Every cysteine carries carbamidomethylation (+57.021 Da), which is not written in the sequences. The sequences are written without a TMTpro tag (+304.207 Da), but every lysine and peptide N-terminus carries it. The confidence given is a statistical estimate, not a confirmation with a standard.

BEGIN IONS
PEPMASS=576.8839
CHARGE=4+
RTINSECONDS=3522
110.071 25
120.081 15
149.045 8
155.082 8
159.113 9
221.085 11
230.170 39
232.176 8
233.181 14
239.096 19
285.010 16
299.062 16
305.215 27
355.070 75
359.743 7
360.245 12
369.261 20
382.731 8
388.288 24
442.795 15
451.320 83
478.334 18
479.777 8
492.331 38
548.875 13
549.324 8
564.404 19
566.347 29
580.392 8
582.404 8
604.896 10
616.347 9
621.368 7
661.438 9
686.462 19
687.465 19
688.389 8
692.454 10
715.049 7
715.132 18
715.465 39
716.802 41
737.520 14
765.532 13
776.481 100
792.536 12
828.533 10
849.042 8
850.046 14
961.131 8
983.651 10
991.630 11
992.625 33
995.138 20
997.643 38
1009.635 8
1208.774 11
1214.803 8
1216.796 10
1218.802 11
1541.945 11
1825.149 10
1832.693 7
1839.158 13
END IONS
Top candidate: KFVIKPIDK (confident, 99%)
Theoretical neutral mass: 2303.5087 Da | Matched intensity: 35% | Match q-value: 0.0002 | Order not shown by the fragments: P6-I7
Interpreted peaks:
776.48 y4
451.32 y1
492.33 b3++
566.35 y2
305.22 whole tag
369.26 b1++
442.80 b2++
120.08 immonium F
737.52 b1
548.88 b4++
1208.77 y5
983.65 b3
604.90 y5++
661.44 y6++
580.39 b7+++
549.32 y2-NH3

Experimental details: The sample material stems from Homo sapiens. Sample conditions: strain: HEC-50B; material: cells; time: 12 days culture; extract: phosphopeptides (Fe-NTA enrichment); mixed conditions: wild type and MAPK14 knockout, 2D monolayer and 3D spheroid; fraction: 4. Proteins were cut into peptides with trypsin. Acquisition: HCD on Orbitrap Exploris 480.